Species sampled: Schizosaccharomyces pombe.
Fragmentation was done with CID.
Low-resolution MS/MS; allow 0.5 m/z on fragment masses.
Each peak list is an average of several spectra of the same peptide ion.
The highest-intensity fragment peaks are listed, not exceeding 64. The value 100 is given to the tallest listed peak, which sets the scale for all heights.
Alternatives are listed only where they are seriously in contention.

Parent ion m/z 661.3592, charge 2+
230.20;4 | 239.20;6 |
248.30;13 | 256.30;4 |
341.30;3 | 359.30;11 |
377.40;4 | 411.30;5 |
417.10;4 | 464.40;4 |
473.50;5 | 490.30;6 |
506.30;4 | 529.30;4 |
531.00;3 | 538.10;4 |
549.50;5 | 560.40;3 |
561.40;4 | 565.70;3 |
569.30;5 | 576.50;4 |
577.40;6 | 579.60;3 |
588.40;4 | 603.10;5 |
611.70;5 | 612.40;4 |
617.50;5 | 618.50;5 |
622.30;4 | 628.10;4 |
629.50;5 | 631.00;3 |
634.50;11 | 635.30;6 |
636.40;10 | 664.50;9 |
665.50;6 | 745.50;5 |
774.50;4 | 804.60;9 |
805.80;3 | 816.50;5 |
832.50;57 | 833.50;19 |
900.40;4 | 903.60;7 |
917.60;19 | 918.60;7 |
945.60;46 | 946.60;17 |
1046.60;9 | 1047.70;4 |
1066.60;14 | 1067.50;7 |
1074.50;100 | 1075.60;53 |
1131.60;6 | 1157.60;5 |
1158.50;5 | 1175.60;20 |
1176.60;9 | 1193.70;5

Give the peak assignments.
y2 +TK 248.30 | y3 +E 377.40 | y4 +L 490.30 | y5 +A 561.40 | y7 +SP 745.50 | y8 +A 816.50 | y9 +S 903.60 | y10 +Y 1066.60 | b2 +VR 256.30 | b4 +YS 506.30 | b5 +A 577.40 | b6 +S 664.50 | b8 +PA 832.50 | b9 +L 945.60 | b10 +E 1074.50 | b11 +T 1175.60 | y2-H2O 230.20 | y3-H2O 359.30 | b2-NH3 239.20 | b5-NH3 560.40 | b11-H2O 1157.60 | a5 549.50 | a6 636.40 | a8 804.60 | a9 917.60 | a10 1046.60 | b8 M+1 833.50 | b9 M+1 946.60 | y10 M+1 1067.50 | b10 M+1 1075.60 | b11 M+1 1176.60

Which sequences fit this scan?
VRYSASPALETK
Confidence in the match: very high

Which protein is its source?
Large ribosomal subunit protein uL22A (rpl1701, O14339), residues 2 to 13.

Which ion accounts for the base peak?
m/z 1074.50 is b10: the first 10 residues (VRYSASPALE), charge 1+.